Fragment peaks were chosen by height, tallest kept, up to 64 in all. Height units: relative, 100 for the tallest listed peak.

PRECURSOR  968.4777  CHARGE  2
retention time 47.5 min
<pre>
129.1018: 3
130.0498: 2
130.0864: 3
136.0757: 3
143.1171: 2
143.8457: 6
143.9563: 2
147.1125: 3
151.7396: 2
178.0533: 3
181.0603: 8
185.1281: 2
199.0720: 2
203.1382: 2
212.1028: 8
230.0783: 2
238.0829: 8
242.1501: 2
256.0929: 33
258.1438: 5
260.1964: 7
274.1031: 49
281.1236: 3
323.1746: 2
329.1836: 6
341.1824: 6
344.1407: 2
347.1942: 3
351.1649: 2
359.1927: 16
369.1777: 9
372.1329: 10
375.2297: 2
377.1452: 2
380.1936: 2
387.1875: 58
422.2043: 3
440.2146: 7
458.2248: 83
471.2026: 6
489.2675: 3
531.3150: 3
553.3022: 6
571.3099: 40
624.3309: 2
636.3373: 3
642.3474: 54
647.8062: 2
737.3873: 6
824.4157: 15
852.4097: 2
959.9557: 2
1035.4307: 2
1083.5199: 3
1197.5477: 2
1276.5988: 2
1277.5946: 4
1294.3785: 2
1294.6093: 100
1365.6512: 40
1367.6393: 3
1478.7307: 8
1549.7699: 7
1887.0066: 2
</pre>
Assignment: [Acetyl]-SSGIALAPNC[Carbamidomethyl]VSTFNDLK
Estimated confidence: firm, 99%
Competing matches: none found
Mods: acetylation on the N-terminus and carbamidomethylation on C10
Formula: C83H134N22O29S
Theoretical neutral mass: 1934.9408 Da
Precursor mass error: +0.0 ppm
Bond coverage: 14 of 17
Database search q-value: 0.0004
Source protein: Cofilin-1A (cofA, P0DJ26)
Position in protein: 2-19
Neutral mass: 1934.941 Da
Stretches of unproven order: S2-G3, C10-V11, N15-D16
Peak annotations: y1 +K 147.1125, y2 +L 260.1964, y4 +ND 489.2675, y5 +F 636.3373, y6 +T 737.3873, y7 +S 824.4157, y9 +C[Carbamidomethyl]V 1083.5199, y10 +N 1197.5477, y11 +P 1294.6093, y11^2 647.8062, y12 +A 1365.6512, y13 +L 1478.7307, y14 +A 1549.7699, b1 +[Acetyl]-S 130.0498, b3 +SG 274.1031, b4 +I 387.1875, b5 +A 458.2248, b6 +L 571.3099, b7 +A 642.3474, y1-H2O 129.1018, y1-NH3 130.0864, y11-H2O 1276.5988, y11-NH3 1277.5946, b2-H2O 199.0720, b3-H2O 256.0929, b4-H2O 369.1777, b5-H2O 440.2146, b6-H2O 553.3022, b7-H2O 624.3309, a4 359.1927, parent-NH3^2 959.9557, internal IA 185.1281, internal PN 212.1028, internal ND 230.0783, internal GIA 242.1501, internal SGI 258.1438, internal SGIA 329.1836, internal PNC[Carbamidomethyl] 372.1329, internal FND 377.1452, internal PNC[Carbamidomethyl]V 471.2026

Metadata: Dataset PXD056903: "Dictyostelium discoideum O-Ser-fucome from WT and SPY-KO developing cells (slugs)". Organism: Dictyostelium discoideum. Sample details: strain: AX3; genotype: wild type; treatment: immunoprecipitation with anti-O-Ser-fucose antibody; extract: anti-FOS immunoprecipitate. The proteins underwent trypsin digestion. Instrument and fragmentation method: Q Exactive Plus, HCD.